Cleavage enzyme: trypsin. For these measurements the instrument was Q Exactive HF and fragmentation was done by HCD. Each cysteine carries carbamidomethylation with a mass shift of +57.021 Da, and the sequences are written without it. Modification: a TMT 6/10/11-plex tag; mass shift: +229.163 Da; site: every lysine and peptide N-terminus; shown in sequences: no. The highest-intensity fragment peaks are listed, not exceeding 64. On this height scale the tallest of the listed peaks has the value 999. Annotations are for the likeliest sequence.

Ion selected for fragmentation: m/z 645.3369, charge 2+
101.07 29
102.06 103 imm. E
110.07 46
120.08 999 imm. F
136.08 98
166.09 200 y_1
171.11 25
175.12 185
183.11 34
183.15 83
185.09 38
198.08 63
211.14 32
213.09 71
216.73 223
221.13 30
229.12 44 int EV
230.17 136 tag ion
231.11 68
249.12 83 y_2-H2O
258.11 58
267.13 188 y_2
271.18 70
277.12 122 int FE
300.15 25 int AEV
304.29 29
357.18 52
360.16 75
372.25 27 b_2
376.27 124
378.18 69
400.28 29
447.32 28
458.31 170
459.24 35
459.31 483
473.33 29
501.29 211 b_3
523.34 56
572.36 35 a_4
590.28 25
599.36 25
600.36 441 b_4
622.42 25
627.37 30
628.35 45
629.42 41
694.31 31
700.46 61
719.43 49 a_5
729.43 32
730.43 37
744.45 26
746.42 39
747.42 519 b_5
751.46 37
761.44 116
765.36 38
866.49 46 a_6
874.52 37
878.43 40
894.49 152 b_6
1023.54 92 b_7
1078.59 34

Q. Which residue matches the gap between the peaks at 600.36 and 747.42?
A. gap=147.06; residue=phenylalanine (F); residue mass=147.07

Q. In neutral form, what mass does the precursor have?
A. M = (m/z − 1.00728) × 2 = 1288.659 Da.

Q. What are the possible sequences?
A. AAEVFFETF 99%

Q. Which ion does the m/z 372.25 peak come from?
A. The signal at m/z 372.25 is annotated b_2: the first 2 residues (AA), charge 1+.

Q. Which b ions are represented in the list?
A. b2, b3, b4, b5, b6 and b7.

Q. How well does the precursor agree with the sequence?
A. Referenced to the computed m/z of 645.3344, the error is +3.9 ppm.